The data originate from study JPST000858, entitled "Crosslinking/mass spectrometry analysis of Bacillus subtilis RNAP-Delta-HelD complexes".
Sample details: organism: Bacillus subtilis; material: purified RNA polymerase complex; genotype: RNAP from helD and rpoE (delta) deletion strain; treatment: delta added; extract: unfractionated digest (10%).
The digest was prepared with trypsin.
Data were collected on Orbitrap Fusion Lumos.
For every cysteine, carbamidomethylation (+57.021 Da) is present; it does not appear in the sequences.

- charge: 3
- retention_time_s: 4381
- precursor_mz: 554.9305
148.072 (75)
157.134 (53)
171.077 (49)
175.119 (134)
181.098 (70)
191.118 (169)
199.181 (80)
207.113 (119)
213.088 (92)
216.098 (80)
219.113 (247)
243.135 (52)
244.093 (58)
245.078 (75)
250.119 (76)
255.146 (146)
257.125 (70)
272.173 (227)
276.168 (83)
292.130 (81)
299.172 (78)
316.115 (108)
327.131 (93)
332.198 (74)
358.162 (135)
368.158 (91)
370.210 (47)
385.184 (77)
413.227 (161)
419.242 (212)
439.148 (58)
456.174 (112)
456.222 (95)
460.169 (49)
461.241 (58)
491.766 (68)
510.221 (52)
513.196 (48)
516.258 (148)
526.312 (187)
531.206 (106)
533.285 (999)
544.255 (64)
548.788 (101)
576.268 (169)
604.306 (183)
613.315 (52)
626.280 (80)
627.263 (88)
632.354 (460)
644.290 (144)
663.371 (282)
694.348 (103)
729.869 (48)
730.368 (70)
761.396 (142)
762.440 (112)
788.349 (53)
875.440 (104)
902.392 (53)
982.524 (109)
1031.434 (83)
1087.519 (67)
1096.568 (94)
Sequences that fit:
- FAIEDPDNEVNFPR 99%
Theoretical neutral mass: 1661.7686 Da
Precursor mass error: +0.7 ppm
Intensity explained: 55%
Bonds covered: 11 of 13
Observed mass: 1661.770 Da
Residues whose order the peaks leave open: F1-A2, P6-D7
Matched peaks: 175.12 (y1), 191.12 (a2), 213.09 (DP internal), 216.10 (NE-28 internal), 219.11 (b2), 243.14 (IE internal), 244.09 (NE internal), 245.08 (ED internal), 255.15 (y2-17), 272.17 (y2), 327.13 (PDN internal), 332.20 (b3), 358.16 (IED internal), 419.24 (y3), 456.17 (PDNE internal), 461.24 (b4), 516.26 (y4-17), 533.29 (y4), 576.27 (b5), 632.35 (y5), 761.40 (y6), 788.35 (b7), 875.44 (y7), 902.39 (b8), 1031.43 (b9), 1087.52 (y9)